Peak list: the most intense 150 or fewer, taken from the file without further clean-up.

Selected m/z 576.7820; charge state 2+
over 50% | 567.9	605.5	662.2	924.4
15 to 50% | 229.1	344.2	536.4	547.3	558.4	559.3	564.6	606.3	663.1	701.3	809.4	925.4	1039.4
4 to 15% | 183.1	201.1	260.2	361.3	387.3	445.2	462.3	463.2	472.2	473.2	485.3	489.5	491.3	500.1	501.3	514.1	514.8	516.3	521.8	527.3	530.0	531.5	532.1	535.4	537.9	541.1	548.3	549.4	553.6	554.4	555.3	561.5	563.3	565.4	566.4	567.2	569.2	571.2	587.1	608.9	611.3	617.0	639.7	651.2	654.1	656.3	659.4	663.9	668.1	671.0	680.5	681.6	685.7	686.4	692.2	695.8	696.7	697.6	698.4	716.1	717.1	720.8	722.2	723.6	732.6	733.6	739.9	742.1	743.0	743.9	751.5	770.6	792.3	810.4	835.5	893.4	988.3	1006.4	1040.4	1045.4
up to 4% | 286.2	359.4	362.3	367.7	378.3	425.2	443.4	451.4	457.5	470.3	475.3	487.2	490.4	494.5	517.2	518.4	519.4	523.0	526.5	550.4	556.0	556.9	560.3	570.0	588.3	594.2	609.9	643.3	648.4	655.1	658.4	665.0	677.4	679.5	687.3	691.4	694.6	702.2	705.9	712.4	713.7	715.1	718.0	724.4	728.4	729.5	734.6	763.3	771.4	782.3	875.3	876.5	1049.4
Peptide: LDDFDWTIK
Probability: 99%
Alternatives: none
PTMs: none; Theoretical neutral mass: 1151.5499 Da; Error: -0.4 ppm; Share of listed intensity explained: 37%; Bond coverage: 8 of 8; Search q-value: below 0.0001; Precursor neutral mass: 1151.549 Da; Order taken from the database: none
Annotated peaks:
229.1 → b2
260.2 → y2
344.2 → b3
361.3 → y3
362.3 → y3 13C
473.2 → b4-H2O
491.3 → b4
547.3 → y4
548.3 → y4 13C
567.9 → prec-H2O^2
662.2 → y5
663.1 → y5 13C
809.4 → y6
810.4 → y6 13C
875.3 → b7-H2O
893.4 → b7
924.4 → y7
925.4 → y7 13C
1006.4 → b8
1039.4 → y8
1040.4 → y8 13C

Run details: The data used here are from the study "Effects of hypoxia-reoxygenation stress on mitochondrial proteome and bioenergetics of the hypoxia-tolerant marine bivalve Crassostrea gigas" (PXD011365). Species: Magallana gigas. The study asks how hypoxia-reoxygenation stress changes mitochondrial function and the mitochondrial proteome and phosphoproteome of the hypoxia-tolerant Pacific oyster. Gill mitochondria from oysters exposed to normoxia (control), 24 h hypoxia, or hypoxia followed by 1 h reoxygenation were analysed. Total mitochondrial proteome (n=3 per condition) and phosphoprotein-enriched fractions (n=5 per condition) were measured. Recorded for this sample: material: gill mitochondria; extract: phosphoprotein-enriched mitochondrial proteins. The proteins had been digested by trypsin. MS2 resolution: low (0.5 m/z tolerance).